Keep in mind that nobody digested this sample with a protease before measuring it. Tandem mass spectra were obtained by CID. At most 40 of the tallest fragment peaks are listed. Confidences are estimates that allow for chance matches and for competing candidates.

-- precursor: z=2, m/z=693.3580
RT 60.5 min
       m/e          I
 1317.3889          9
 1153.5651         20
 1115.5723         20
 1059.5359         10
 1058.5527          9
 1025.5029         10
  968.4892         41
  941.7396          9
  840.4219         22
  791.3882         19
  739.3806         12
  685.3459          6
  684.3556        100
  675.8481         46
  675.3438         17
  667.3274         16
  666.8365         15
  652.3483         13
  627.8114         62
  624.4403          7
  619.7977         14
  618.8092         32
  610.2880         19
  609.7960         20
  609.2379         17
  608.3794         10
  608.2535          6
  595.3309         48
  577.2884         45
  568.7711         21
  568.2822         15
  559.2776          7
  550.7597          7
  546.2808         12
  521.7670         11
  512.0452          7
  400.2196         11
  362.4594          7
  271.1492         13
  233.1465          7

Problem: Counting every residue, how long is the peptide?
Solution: Peptide length = 14 residues.

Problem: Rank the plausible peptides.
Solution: NRGPGLGSTQGQTI
Est. probability: 99%

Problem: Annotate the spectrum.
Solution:
* 684.3556 = precursor-H2O 2+
* 627.8114 = b13 2+
* 595.3309 = b6
* 577.2884 = b12 2+
* 968.4892 = b10
* 618.8092 = b13-H2O 2+
* 840.4219 = b9
* 568.7711 = b12-NH3 2+
* 1153.5651 = b12
* 1115.5723 = y12
* 791.3882 = y8
* 568.2822 = b12-H2O 2+
* 271.1492 = b2
* 652.3483 = b7
* 739.3806 = b8
* 546.2808 = y5
* 400.2196 = y4-H2O
* 1025.5029 = b11
* 1058.5527 = y11
* 233.1465 = y2

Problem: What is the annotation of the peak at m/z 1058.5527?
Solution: The peak at m/z 1058.5527 is the ion y11, which here means the last 11 residues (PGLGSTQGQTI), charge 1+.

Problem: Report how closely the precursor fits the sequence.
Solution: Calculation gives m/z 693.3602, hence an error of -3.2 ppm.